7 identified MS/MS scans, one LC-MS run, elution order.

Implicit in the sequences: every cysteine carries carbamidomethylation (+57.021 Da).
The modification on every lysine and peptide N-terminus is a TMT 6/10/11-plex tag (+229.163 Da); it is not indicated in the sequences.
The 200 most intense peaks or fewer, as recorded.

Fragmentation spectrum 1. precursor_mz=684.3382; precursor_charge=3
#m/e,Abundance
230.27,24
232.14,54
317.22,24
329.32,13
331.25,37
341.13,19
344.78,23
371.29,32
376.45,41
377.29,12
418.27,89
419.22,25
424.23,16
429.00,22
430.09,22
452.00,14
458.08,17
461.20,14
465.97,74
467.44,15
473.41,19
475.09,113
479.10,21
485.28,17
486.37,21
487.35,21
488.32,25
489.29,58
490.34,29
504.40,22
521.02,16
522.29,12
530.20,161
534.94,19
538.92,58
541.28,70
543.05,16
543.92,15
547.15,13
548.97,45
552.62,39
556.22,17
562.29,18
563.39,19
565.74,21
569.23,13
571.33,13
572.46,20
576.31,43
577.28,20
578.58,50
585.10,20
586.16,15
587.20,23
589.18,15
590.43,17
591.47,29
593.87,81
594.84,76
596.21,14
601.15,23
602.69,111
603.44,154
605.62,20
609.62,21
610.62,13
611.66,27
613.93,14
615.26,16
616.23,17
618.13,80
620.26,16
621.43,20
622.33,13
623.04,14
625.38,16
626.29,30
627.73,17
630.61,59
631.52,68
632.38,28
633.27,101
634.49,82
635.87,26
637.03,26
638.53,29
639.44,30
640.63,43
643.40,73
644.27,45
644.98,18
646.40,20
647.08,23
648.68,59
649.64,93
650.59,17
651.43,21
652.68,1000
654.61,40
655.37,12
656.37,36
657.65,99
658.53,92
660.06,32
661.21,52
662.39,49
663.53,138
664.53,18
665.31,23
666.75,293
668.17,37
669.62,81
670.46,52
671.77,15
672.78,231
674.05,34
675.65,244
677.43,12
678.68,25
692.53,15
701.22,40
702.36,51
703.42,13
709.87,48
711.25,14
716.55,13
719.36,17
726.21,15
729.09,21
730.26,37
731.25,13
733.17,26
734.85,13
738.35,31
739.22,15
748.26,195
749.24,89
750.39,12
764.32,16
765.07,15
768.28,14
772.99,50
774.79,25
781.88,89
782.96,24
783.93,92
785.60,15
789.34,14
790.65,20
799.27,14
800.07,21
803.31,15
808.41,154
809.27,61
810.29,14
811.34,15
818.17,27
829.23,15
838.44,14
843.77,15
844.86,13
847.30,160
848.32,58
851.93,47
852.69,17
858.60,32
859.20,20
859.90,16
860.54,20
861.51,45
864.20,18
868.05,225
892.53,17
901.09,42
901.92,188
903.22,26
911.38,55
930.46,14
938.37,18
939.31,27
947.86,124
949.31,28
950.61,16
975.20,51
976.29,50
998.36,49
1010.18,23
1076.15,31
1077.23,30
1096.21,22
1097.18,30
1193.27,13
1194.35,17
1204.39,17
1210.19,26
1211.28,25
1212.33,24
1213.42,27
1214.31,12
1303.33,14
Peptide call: VSAMDNTQQVDGSASVGR (90%)
Calculated monoisotopic mass: 2049.9952 Da; Explained intensity: 25%; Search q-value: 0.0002
Annotated peaks: 232.14 [y2]; 418.27 [y4]; 489.29 [y5]; 576.31 [y6]; 633.27 [y7]; 748.26 [y8]; 652.68 [b10^2]; 781.88 [b13^2]; 808.41 [b14-H2O^2]; 593.87 [b9-H2O^2 or y12-H2O^2]; 602.69 [y12^2 or b9^2]; 847.30 [b6 or y9]; 419.22 [y4 isotope]; 577.28 [y6 isotope]; 749.24 [y8 isotope]

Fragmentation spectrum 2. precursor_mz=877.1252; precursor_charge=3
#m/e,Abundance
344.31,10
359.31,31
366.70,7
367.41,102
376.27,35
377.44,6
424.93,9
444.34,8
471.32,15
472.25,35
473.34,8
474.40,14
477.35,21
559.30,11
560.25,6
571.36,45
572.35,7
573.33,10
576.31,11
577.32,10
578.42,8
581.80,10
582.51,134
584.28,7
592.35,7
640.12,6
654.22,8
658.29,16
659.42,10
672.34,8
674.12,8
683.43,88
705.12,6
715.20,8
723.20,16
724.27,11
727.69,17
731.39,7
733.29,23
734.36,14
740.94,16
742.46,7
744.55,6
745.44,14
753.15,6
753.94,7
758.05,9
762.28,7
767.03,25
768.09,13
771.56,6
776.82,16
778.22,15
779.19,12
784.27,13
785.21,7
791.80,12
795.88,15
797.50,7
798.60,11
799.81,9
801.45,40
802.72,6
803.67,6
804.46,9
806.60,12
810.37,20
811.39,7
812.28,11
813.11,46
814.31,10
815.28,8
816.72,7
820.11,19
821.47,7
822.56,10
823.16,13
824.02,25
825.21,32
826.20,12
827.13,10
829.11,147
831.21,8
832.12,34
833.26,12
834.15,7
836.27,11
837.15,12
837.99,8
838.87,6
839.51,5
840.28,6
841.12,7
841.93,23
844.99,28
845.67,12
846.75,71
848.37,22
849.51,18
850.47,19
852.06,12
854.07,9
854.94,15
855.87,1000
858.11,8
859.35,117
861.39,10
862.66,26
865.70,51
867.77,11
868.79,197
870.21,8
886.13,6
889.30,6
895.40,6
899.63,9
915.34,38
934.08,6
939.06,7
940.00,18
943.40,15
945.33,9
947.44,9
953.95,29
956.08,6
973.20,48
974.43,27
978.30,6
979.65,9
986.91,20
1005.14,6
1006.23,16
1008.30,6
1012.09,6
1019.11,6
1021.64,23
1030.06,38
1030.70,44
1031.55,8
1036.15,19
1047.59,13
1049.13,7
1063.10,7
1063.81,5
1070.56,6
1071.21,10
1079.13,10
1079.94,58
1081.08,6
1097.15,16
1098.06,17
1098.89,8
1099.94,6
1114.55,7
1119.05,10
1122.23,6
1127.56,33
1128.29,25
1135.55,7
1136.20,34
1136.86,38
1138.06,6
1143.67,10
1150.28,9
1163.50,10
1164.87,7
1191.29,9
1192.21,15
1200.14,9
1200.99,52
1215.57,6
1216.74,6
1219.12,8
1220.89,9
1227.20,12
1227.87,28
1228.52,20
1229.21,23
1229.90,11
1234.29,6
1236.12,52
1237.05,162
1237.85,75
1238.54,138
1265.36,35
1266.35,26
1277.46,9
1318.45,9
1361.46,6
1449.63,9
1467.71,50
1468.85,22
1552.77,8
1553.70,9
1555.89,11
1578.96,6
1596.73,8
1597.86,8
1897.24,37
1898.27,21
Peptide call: NQSLEGDTTKGTSEMSEK (90%)
Calculated monoisotopic mass: 2628.3521 Da; Explained intensity: 8%; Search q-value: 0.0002
Annotated peaks: 376.27 [y1]; 829.11 [y11^2]; 472.25 [b2]; 801.45 [b5]; 767.03 [b10^2]; 953.95 [b14^2]; 1127.56 [b17^2]; 359.31 [y1-NH3]; 377.44 [y1 isotope]; 473.34 [b2 isotope]

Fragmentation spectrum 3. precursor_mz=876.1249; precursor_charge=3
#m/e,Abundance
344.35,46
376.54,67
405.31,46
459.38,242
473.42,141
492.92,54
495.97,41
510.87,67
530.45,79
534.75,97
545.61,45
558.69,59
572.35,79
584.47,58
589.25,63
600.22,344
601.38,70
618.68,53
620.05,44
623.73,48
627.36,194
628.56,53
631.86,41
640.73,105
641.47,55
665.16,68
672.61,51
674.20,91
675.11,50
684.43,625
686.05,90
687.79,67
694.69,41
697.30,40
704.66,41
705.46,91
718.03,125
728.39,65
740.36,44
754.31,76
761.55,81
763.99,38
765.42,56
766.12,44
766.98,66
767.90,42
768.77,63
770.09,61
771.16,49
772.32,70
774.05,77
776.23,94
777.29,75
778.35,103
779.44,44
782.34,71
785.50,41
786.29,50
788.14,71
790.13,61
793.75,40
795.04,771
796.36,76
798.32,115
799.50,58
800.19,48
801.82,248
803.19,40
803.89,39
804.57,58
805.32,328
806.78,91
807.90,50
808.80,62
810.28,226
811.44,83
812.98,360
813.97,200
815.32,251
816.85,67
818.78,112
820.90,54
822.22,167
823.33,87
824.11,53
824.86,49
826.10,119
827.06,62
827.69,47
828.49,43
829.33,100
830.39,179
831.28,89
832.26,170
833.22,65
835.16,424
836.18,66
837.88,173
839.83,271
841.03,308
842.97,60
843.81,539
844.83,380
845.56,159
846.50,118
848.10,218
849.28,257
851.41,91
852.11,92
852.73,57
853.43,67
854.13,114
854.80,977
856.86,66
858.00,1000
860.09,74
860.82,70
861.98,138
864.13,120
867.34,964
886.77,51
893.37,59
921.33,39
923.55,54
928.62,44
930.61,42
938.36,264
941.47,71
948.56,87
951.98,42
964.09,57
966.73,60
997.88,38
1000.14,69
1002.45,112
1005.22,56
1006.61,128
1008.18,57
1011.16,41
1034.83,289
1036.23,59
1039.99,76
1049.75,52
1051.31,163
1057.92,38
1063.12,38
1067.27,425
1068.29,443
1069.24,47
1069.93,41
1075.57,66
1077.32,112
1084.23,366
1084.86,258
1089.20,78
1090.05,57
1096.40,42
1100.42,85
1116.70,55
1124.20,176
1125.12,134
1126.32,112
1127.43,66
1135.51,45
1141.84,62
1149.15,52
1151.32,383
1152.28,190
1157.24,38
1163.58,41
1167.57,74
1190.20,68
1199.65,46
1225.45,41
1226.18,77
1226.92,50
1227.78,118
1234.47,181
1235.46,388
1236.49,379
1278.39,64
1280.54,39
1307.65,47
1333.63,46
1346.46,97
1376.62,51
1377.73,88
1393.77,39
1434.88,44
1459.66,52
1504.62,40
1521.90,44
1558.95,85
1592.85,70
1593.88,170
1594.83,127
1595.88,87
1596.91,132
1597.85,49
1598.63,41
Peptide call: NDVGGGGSESQELVPRPGGNNK (90%)
Calculated monoisotopic mass: 2625.3513 Da; Explained intensity: 9%; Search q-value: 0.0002
Annotated peaks: 815.32 [y6]; 705.46 [y11^2]; 812.98 [y13^2]; 1006.61 [y18^2]; 1084.86 [y20^2]; 344.35 [b1]; 459.38 [b2]; 1002.45 [b9]; 1346.46 [b12]; 674.20 [b12^2]; 1459.66 [b13]; 1558.95 [b14]; 600.22 [b11-H2O^2]

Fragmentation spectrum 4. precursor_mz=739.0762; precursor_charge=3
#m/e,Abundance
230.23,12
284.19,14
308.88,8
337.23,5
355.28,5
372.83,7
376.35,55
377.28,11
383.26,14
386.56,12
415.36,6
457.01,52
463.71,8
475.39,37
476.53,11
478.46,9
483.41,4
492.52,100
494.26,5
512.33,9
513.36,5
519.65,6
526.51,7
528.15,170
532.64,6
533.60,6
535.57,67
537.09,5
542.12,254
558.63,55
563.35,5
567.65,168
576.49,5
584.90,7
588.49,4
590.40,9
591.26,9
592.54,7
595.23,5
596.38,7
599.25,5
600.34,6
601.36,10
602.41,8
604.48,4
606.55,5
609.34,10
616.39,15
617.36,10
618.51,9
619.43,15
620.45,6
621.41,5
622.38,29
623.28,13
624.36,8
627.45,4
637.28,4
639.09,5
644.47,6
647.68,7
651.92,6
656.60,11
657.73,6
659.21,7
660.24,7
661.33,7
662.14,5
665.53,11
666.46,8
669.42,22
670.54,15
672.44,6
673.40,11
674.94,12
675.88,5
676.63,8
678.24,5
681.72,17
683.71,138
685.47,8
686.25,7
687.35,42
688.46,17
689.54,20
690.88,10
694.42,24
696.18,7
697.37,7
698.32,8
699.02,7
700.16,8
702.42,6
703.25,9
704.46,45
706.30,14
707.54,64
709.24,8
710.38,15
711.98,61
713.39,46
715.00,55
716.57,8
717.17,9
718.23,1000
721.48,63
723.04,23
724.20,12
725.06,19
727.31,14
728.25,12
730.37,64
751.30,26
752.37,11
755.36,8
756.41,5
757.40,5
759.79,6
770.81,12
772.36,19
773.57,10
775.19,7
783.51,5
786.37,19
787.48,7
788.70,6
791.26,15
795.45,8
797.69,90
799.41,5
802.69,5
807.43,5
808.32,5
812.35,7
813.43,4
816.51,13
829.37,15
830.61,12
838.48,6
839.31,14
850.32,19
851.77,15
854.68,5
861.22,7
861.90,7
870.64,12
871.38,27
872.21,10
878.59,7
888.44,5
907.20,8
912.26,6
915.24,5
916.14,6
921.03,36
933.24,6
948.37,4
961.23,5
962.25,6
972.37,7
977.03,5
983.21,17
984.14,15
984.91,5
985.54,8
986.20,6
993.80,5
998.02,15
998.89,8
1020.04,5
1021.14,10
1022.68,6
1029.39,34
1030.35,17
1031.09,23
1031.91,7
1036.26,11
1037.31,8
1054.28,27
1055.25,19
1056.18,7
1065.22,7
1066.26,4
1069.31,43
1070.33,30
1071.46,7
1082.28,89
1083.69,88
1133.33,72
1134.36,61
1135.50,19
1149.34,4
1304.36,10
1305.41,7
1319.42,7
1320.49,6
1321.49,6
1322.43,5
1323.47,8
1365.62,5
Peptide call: RTEGVGPGVPGEVEM[Oxidation]VK (99%)
Calculated monoisotopic mass: 2214.2084 Da; Explained intensity: 24%; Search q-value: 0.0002
Annotated peaks: 475.39 [y2]; 622.38 [y3]; 751.30 [y4]; 1133.33 [y8]; 567.65 [y8^2]; 492.52 [b8^2]; 1082.28 [b9]; 542.12 [b9^2]; 683.71 [b12^2]; 797.69 [b14^2]; 713.39 [y12-H2O^2]; 476.53 [y2 isotope]; 623.28 [y3 isotope]; 752.37 [y4 isotope]; 1134.36 [y8 isotope]

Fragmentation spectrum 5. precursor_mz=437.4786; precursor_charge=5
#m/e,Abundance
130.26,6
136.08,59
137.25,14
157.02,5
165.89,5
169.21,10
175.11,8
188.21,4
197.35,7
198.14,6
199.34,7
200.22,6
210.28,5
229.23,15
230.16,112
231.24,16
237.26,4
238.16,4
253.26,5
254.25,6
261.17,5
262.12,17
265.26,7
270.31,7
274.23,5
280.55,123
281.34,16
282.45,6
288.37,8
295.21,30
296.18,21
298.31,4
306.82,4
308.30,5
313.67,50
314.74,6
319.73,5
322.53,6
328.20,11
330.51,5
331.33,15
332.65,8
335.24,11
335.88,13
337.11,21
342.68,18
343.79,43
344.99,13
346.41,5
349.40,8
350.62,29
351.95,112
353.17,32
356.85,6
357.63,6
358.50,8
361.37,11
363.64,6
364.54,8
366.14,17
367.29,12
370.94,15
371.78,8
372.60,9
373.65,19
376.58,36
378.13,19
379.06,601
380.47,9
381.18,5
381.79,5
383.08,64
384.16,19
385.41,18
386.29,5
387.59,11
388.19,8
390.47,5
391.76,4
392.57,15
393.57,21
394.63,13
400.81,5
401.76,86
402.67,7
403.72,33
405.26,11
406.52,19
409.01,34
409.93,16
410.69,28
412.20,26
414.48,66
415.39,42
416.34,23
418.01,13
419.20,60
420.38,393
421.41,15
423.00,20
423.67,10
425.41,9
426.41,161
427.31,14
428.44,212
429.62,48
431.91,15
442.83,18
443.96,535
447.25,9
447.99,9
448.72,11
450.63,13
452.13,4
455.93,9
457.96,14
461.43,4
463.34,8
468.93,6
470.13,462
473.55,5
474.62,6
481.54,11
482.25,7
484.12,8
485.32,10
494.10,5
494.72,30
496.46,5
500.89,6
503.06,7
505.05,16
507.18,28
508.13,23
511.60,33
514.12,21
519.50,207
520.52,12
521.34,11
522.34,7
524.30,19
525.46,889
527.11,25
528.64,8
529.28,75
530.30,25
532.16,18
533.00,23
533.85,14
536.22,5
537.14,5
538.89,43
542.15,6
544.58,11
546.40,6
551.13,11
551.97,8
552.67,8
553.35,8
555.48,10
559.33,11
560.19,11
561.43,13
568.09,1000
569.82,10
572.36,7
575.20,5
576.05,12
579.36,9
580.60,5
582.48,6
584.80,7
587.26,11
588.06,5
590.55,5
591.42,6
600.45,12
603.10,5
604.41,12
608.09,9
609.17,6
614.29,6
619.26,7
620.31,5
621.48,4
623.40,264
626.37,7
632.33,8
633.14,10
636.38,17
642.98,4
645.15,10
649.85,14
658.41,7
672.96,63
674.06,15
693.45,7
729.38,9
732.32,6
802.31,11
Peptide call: LADKYPVVHIGKR (99%)
Calculated monoisotopic mass: 2182.3559 Da; Explained intensity: 61%; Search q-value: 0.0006
Annotated peaks: 351.95 [y4^2]; 420.38 [y5^2]; 470.13 [y6^2]; 519.50 [y7^2]; 568.09 [y8^2]; 379.06 [y8^3]; 414.48 [b2]; 529.28 [b3]; 443.96 [b4^2]; 525.46 [b5^2]; 623.40 [b7^2]; 672.96 [b8^2]; 136.08 [Y immonium]; 530.30 [b3 isotope]

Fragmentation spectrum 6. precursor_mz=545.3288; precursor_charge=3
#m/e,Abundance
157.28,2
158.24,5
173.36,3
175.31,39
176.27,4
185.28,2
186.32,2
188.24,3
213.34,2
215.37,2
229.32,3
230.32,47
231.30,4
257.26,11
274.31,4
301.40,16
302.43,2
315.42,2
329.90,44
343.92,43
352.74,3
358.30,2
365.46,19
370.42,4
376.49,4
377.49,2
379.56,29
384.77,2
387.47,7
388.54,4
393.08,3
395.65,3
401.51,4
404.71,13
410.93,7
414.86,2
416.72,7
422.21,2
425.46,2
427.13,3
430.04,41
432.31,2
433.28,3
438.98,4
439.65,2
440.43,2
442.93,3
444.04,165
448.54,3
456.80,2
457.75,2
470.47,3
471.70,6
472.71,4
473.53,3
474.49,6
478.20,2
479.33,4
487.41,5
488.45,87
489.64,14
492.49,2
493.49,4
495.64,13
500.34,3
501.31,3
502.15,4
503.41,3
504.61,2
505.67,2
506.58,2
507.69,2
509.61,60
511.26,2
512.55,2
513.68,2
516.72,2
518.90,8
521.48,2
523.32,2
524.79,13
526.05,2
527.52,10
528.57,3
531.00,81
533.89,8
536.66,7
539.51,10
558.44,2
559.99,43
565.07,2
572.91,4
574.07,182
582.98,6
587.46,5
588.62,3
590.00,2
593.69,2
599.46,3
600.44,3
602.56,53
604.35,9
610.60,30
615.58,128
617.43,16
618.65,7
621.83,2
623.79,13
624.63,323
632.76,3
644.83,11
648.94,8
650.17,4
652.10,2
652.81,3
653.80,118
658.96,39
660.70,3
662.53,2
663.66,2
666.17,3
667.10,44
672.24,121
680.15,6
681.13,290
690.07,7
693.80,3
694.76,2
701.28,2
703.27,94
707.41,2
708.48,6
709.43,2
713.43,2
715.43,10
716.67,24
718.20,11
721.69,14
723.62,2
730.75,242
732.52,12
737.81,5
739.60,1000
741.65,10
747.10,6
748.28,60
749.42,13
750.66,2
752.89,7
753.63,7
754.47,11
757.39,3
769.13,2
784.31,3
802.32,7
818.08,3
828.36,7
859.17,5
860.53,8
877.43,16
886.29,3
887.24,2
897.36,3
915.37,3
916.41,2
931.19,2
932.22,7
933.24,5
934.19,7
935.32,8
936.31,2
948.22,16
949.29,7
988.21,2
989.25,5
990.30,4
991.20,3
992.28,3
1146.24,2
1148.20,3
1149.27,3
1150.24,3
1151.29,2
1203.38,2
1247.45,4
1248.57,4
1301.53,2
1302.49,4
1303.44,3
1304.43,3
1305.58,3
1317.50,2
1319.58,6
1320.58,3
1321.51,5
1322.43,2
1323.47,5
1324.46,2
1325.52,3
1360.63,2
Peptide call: VKAEMETLVR (99%)
Calculated monoisotopic mass: 1632.9639 Da; Explained intensity: 69%; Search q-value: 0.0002
Annotated peaks: 175.31 [y1]; 488.45 [y4]; 748.28 [y6]; 653.80 [y9^2]; 343.92 [b2^2]; 379.56 [b3^2]; 444.04 [b4^2]; 509.61 [b5^2]; 574.07 [b6^2]; 624.63 [b7^2]; 681.13 [b8^2]; 730.75 [b9^2]; 739.60 [b3-H2O]; 615.58 [b7-H2O^2]; 672.24 [b8-H2O^2]; 489.64 [y4 isotope]; 749.42 [y6 isotope]

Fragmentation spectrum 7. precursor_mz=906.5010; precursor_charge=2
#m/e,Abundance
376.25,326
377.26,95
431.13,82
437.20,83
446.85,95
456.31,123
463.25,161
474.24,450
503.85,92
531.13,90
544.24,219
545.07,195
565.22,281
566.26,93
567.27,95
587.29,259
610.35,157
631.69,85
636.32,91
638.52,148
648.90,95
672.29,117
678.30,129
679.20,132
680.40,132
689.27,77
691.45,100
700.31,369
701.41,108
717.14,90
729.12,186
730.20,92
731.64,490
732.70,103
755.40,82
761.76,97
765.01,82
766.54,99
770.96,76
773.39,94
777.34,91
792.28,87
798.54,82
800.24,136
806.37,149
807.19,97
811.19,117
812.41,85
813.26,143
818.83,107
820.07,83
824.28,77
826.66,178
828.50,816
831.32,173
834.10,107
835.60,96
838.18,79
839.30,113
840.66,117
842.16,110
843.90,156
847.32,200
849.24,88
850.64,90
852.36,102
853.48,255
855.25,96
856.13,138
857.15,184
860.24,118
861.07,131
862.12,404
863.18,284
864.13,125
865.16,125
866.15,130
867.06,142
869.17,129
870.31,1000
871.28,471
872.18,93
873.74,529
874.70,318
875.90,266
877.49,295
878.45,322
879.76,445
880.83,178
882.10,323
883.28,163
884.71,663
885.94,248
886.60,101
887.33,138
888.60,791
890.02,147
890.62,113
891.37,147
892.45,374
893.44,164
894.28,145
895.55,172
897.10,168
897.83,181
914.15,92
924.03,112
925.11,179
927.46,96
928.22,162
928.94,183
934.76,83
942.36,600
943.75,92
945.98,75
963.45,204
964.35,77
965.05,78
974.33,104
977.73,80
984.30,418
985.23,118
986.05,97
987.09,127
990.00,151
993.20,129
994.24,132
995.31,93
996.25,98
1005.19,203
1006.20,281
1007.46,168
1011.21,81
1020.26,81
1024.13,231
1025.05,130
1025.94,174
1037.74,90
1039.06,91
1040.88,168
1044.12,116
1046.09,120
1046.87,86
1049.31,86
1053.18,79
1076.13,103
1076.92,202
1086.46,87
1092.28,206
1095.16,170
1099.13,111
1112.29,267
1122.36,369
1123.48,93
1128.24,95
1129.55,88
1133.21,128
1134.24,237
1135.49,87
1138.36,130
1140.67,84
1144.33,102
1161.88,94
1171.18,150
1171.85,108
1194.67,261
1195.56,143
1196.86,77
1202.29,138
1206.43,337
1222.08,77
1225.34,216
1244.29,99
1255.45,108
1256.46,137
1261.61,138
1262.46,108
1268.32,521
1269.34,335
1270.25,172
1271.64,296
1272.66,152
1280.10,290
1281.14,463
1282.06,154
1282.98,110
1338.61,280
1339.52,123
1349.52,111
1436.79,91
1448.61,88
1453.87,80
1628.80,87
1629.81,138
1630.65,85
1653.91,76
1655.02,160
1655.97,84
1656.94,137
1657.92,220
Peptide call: EDLLQNPYFSK (99%)
Calculated monoisotopic mass: 1810.9871 Da; Explained intensity: 18%; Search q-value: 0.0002
Annotated peaks: 376.25 [y1]; 463.25 [y2]; 610.35 [y3]; 773.39 [y4]; 870.31 [y5]; 984.30 [y6]; 1338.61 [y9]; 474.24 [b2]; 587.29 [b3]; 700.31 [b4]; 828.50 [b5]; 942.36 [b6]; 1349.52 [b9]; 672.29 [a4]; 377.26 [y1 isotope]; 701.41 [b4 isotope]; 871.28 [y5 isotope]; 985.23 [y6 isotope]; 1339.52 [y9 isotope]

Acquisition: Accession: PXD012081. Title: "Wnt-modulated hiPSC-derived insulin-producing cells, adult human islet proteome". Organism(s): Homo sapiens. The sample: run type: fraction series; material: hiPSC-derived pancreatic endocrine cells and adult pancreatic islets (mixed in TMT pool); extract: basic pH reversed-phase peptide fraction. Digested with trypsin. Instrument and fragmentation method: Orbitrap Fusion, CID. Fragment tolerance: 0.5 m/z.